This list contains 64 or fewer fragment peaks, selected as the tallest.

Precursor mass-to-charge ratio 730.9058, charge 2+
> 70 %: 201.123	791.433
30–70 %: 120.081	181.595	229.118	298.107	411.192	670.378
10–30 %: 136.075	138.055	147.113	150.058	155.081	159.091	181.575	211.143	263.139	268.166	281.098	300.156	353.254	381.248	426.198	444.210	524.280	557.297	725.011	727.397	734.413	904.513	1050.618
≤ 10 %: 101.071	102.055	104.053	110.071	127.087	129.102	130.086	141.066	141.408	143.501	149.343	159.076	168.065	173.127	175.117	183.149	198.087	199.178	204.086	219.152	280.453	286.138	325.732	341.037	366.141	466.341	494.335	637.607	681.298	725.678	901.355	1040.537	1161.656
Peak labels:
* 147.11 = y1 +K
* 298.11 = y2 +C(triox)
* 411.19 = y3 +I
* 524.28 = y4 +I
* 734.41 = y6 +PL
* 791.43 = y7 +G
* 904.51 = y8 +I
* 1161.66 = y11 +SGL
* 229.12 = b2 +DI
* 300.16 = b3 +A
* 444.21 = b5 +SG
* 557.30 = b6 +L
* 670.38 = b7 +I
* 727.40 = b8 +G
* 1050.62 = b11 +PLI
* 129.10 = y1-18
* 130.09 = y1-17
* 426.20 = b5-18
* 201.12 = a2
* 127.09 = internal-GP-28
* 141.07 = internal-AS-18
* 155.08 = internal-GP
* 159.08 = internal-AS
* 183.15 = internal-PL-28
* 211.14 = internal-PL
* 268.17 = internal-IGP
* 381.25 = internal-LIGP
Interpretation: DIASGLIGPLIIC(triox)K
Est. probability: 0.90
Other candidates: n/a
Modified residues: trioxidation on C13
Monoisotopic mass: 1459.7956 Da
Precursor mass error: +1.0 ppm
Share of listed intensity explained: 60%
Bond coverage: 10 of 13
Protein match: Ceruloplasmin (CP, P00450)
Taxon: Homo sapiens
Precursor neutral mass: 1459.797 Da
Order taken from the database: D1-I2, S4-G5, P9-L10

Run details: Source species: Homo sapiens. Conditions of this sample: material: sural nerve tissue, fresh frozen; extract: 8 M urea, Bioruptor sonication. Proteins were proteolysed with trypsin. Fragmentation: HCD; instrument: Orbitrap Eclipse.